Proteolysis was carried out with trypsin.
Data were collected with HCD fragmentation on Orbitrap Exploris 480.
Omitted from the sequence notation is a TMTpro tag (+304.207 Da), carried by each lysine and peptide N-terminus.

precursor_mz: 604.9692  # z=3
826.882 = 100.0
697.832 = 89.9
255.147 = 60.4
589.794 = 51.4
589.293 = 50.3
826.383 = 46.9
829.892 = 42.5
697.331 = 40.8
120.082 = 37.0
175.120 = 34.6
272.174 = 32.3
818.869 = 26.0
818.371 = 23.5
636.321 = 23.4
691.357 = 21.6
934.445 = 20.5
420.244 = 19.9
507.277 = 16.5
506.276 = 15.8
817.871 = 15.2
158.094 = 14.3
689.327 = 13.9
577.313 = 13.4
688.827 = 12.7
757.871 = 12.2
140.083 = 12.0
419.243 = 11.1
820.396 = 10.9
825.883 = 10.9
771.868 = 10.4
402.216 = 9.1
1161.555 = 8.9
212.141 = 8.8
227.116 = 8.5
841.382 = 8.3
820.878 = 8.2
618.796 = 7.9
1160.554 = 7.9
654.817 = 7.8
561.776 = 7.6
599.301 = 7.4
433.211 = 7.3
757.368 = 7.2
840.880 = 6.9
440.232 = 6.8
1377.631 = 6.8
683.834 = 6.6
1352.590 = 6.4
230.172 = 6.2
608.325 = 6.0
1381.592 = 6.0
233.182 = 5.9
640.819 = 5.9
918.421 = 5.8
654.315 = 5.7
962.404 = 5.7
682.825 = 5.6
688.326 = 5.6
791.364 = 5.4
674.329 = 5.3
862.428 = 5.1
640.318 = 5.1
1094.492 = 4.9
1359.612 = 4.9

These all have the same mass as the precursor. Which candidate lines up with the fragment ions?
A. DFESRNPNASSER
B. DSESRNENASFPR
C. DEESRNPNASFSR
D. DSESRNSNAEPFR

Pick B, DSESRNENASFPR. Looking at matched b and y ions, we get 3 for A, 18 for B, 3 for C and 11 for D.

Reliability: 0.99
Matched peaks: 175.120 = y1; 272.174 = y2; 419.243 = y3; 506.276 = y4; 577.313 = y5; 691.357 = y6; 820.396 = y7; 934.445 = y8; 589.293 = y10++; 697.331 = y12++; 420.244 = b1; 507.277 = b2; 636.321 = b3; 440.232 = b5++; 561.776 = b7++; 618.796 = b8++; 654.315 = b9++; 697.832 = b10++; 158.094 = y1-NH3; 255.147 = y2-NH3; 402.216 = y3-NH3; 674.329 = y6-NH3; 1160.554 = y10-NH3; 688.326 = y12-H2O++; 862.428 = b5-NH3; 1377.631 = b10-NH3; 688.827 = b10-H2O++; 608.325 = a3; 120.082 = immonium F; 589.794 = y10++ isotope; 654.817 = b9++ isotope; 689.327 = b10-H2O++ isotope; 1161.555 = y10-NH3 isotope